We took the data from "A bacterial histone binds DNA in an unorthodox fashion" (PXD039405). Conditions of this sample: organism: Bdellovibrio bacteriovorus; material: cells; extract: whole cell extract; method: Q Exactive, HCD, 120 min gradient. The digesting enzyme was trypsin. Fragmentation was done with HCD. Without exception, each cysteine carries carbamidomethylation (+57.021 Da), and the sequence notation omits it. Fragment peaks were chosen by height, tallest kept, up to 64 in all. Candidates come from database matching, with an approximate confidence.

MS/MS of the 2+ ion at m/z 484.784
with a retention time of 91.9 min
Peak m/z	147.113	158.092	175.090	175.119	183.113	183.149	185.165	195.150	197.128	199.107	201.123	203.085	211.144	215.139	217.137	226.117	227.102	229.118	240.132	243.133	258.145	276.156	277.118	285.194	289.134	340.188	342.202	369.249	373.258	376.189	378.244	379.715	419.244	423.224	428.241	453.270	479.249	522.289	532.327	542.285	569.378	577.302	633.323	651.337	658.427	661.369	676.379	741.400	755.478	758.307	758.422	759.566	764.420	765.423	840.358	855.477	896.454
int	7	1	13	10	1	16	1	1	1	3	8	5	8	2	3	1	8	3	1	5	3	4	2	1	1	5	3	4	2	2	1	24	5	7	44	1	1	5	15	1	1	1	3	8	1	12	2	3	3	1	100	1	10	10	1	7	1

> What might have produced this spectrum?
IPPEILMR, 0.99

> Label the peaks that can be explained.
158.092  y1-NH3
175.119  y1
183.149  a2
199.107  int. PE-CO
211.144  b2
215.139  int. EI-CO
227.102  int. PE
243.133  int. EI
289.134  y2-NH3
340.188  int. PEI
379.715  y6^2
419.244  y3
428.241  y7^2
453.270  int. PEIL
532.327  y4
661.369  y5
741.400  y6-NH3
758.422  y6
855.477  y7
Another precursor seems to contribute: AMIEVFEK [z=2] - y1 147.113, b2 203.085, y2 276.156, y3 423.224, y4 522.289, y5 651.337, y6 764.420